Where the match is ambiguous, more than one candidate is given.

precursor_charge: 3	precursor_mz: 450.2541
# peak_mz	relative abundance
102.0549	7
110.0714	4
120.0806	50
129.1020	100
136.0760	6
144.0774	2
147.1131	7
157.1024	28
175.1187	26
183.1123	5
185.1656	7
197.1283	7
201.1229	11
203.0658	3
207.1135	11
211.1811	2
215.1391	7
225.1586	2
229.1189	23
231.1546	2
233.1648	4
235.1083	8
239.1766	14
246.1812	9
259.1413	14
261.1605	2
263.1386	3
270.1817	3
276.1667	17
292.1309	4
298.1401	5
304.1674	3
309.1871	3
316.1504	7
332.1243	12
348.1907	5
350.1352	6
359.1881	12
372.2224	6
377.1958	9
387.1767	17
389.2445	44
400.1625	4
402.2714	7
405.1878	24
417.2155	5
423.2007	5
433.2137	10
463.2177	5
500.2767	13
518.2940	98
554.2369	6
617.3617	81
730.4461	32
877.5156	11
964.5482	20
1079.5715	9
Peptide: GVLDSFLVEITR
Confidence: very high
Theoretical neutral mass: 1347.7398 Da
Backbone bonds with an ion: 8 of 11
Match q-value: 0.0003
Order not fixed by the main ion series: G1-L3, E9-I10
Assigned peaks: 102.0549 imm(E), 120.0806 imm(F), 129.1020 a2, 175.1187 y1, 197.1283 internal IT-H2O, 201.1229 internal LD-CO, 203.0658 internal DS, 207.1135 internal SF-CO, 215.1391 internal IT, 229.1189 internal LD, 233.1648 internal FL-CO, 235.1083 internal SF, 259.1413 y2-NH3, 261.1605 internal FL, 270.1817 b3, 276.1667 y2, 298.1401 internal LDS-H2O, 309.1871 y5++, 316.1504 internal LDS, 332.1243 internal DSF-H2O, 348.1907 internal SFL, 350.1352 internal DSF, 372.2224 y3-NH3, 463.2177 internal LDSF, 518.2940 y4, 617.3617 y5, 730.4461 y6, 877.5156 y7, 964.5482 y8, 1079.5715 y9

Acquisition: The protein sample was treated with trypsin for digestion.